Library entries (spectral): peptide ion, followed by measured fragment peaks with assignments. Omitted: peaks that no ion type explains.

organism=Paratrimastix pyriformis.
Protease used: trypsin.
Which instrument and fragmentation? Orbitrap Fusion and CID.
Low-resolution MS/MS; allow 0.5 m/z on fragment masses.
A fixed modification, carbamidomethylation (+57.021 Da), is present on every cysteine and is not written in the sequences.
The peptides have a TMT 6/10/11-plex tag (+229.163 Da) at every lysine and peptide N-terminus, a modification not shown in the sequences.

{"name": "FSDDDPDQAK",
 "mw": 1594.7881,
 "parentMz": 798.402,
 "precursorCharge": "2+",
 "mass_to_charge": [349.34, 376.32, 377.28, 436.28, 447.30, 464.28, 557.33, 558.38, 575.38, 576.41, 579.28, 690.47, 694.35, 695.54, 787.46, 788.59, 789.47, 809.48, 902.63, 1017.56, 1018.63, 1021.56, 1149.63, 1219.69, 1220.65],
 "y": [3, 8, 6, 1, 5, 3, 3, 6, 37, 3, 27, 1, 36, 2, 100, 6, 16, 78, 25, 15, 1, 36, 3, 6, 6],
 "assignment": ["a1", "y1", "b1", "a2", "y2", "b2", "y3-H2O", "y3-NH3", "y3", "y3 isotope", "b3", "y4", "b4", "b4 isotope", "y5", "y5 isotope", "precursor-H2O++", "b5", "y6", "y7", "y7 isotope", "b7", "b8", "y9", "b9"]}
P(correct): 99%

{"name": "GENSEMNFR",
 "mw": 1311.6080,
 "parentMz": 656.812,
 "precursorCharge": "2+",
 "mass_to_charge": [287.31, 305.13, 322.27, 388.30, 416.32, 419.26, 436.20, 502.34, 530.21, 550.24, 567.30, 568.29, 599.23, 617.31, 618.47, 648.03, 696.39, 718.33, 728.30, 746.31, 747.43, 783.33, 877.46, 880.31, 897.40, 963.50, 973.58, 974.55, 991.56, 1026.51, 1110.61, 1138.68],
 "y": [9, 10, 8, 10, 24, 8, 4, 3, 15, 5, 68, 4, 4, 19, 4, 97, 5, 19, 6, 100, 4, 11, 38, 8, 33, 4, 3, 4, 50, 8, 8, 26],
 "assignment": ["b1", "y2-NH3", "y2", "a2", "b2", "y3-NH3", "y3", "a3", "b3", "y4-NH3", "y4", "y4 isotope", "b4-H2O", "b4", "b4 isotope", "precursor-H2O++", "y5", "a5", "b5-H2O", "b5", "b5 isotope", "y6", "b6", "y7-NH3", "y7", "a7", "b7-H2O", "b7-NH3", "b7", "y8", "a8", "b8"]}
P(correct): 99%